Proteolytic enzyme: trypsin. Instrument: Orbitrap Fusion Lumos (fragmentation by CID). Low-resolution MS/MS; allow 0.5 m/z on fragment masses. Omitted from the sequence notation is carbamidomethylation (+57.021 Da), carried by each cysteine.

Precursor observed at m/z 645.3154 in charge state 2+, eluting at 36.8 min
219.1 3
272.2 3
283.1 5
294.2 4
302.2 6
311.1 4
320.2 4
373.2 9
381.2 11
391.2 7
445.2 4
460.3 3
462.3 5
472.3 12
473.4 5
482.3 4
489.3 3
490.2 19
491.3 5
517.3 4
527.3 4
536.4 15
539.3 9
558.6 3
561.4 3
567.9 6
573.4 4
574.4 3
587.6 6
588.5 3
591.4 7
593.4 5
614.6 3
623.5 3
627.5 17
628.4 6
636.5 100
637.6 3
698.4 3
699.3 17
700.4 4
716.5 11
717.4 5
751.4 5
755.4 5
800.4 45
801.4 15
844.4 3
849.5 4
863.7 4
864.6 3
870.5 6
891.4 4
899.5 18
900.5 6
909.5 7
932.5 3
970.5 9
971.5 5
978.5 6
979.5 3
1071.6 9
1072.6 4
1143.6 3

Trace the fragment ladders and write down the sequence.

The precursor at m/z 645.3154, charge 2+, has a neutral mass of 1288.616 Da.

Beginning at water plus a proton (19.018), read the y ions from the C-terminus:
y2 294.2: +275.2 = a gap that could be C(+57.02) + D, or F + K/Q, or K/Q + M(+15.99)
y3 381.2: +87.0 = S
y4 482.3: +101.1 = T
y5 539.3: +57.0 = G
y6 699.3: +160.0 = C(+57.02)
y7 800.4: +101.1 = T
y8 899.5: +99.1 = V
y9 970.5: +71.0 = A
y10 1071.6: +101.1 = T
The last y ion falls 218.0 short of MH+, which corresponds to a gap that could be A + F, or A + M(+15.99), or M + S

From the N-terminus, the b series, with one proton (1.007) as its origin:
b2 219.1: +218.1 = a gap that could be A + F, or A + M(+15.99), or M + S
b3 320.2: +101.1 = T
b4 391.2: +71.0 = A
b5 490.2: +99.0 = V
b6 591.4: +101.2 = T
b7 751.4: +160.0 = C(+57.02)
b9 909.5: +158.1 = a gap that could be A + S, or G + T
b11 1143.6: +234.1 = a gap that could be A + Y, or F + S, or H + P, or M(+15.99) + S
End of the b ladder to MH+ - H2O: 128.0 = K/Q

Between the cleavages of b 1143.6 and y 294.2, by the precursor mass: 147.2 = F

So far the sequence reads <gap 218.1>TAVTCGTSF(K/Q), with masses in place of the unread parts.

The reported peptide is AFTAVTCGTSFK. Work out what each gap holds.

Gap 218.1 -> AF (218.106)
Its calculated mass is 1288.612 Da, and the precursor gives 1288.616.

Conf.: 0.99
Marked peaks: b2 (219.1), y2 (294.2), b3-18 (302.2), b3 (320.2), b4-18 (373.2), y3 (381.2), b4 (391.2), a5 (462.3), b5-18 (472.3), b5-18 isotope (473.4), y4 (482.3), b5 (490.2), b5 isotope (491.3), y10(2+) (536.4), y5 (539.3), b6-18 (573.4), b6 (591.4), p-18(2+) (636.5), y6 (699.3), y6 isotope (700.4), b7 (751.4), y7 (800.4), y7 isotope (801.4), b9-18 (891.4), y8 (899.5), y8 isotope (900.5), b9 (909.5), y9 (970.5), y9 isotope (971.5), b10-18 (978.5), b10-18 isotope (979.5), y10 (1071.6), y10 isotope (1072.6), b11 (1143.6)